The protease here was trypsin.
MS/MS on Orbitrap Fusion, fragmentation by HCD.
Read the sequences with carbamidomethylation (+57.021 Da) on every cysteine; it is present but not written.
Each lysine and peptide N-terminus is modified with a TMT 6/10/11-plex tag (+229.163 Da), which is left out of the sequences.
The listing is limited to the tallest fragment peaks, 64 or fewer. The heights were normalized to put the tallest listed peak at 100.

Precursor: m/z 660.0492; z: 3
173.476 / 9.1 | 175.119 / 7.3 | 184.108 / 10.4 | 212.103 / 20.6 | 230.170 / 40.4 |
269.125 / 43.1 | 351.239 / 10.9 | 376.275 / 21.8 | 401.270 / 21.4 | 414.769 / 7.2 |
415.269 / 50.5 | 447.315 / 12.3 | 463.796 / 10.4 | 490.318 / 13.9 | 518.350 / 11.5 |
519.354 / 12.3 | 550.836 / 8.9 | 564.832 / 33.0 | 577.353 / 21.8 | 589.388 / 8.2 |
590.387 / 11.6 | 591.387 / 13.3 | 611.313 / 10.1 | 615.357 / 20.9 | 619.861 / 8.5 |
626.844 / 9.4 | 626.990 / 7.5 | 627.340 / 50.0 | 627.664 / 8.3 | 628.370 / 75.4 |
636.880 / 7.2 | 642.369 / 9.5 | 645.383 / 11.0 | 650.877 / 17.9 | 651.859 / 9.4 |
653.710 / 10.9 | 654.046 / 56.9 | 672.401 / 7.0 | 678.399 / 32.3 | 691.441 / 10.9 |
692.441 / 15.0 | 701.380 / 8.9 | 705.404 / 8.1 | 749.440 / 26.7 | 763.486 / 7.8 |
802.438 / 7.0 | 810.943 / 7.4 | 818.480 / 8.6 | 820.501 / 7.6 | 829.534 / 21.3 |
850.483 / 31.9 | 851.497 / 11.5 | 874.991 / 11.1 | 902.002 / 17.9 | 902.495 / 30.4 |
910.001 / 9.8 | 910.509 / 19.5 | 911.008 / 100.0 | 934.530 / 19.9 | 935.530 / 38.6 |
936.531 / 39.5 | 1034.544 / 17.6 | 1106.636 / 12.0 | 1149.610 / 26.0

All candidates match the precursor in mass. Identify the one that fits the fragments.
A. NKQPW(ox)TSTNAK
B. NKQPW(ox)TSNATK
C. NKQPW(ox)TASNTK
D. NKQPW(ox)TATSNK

NKQPW(ox)TATSNK, listed as D. Compare the matched b and y ions: 11 for A, 10 for B, 12 for C and 14 for D.

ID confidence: 0.90
Interpreted peaks: y1 +K (376.275), y2 +N (490.318), y3 +S (577.353), y4 +T (678.399), y5 +A (749.440), y6 +T (850.483), y8 +PW(ox) (1149.610), b2(2+) +NK (351.239), b3 +Q (829.534), b3(2+) (415.269), b4(2+) +P (463.796), b5(2+) +W(ox) (564.832), b6(2+) +T (615.357), b7(2+) +A (650.877), y7-H2O (1034.544), b7-NH3(2+) (642.369), precursor-H2O(3+) (654.046), whole tag (230.170)